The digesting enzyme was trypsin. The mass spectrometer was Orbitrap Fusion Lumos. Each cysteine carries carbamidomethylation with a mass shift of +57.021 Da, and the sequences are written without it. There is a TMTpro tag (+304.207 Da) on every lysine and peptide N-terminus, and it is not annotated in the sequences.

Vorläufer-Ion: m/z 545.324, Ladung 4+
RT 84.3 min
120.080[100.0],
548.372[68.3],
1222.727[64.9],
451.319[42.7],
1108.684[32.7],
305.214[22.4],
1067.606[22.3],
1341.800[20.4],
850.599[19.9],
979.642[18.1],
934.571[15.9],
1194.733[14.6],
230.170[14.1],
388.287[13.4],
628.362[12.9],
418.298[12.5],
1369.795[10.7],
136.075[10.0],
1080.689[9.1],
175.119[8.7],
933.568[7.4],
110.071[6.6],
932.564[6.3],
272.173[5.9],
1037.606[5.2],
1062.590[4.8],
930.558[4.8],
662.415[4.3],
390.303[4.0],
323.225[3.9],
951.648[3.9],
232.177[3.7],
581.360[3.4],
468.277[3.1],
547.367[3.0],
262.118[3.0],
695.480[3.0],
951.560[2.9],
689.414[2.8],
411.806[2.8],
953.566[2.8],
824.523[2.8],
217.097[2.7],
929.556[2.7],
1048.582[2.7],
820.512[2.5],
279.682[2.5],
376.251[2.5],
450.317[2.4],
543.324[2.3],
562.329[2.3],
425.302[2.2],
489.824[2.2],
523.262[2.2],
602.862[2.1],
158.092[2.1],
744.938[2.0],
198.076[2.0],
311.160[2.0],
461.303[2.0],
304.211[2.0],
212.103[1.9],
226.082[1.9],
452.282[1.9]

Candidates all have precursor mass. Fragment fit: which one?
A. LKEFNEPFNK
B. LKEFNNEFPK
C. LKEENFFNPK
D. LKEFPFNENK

Answer: C

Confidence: confident, 99%
Peak labels: Imm-F (120.080), int NP (212.103), int NF (262.118), intact tag (305.214), a1 (390.303), b1 (418.298), y1 (451.319), y2 (548.372), b5-18^2 (602.862), y3 (662.415), b2 (850.599), a3 (951.648), b3 (979.642), a4 (1080.689), b4 (1108.684), a5 (1194.733), b5 (1222.727), a6 (1341.800), b6 (1369.795)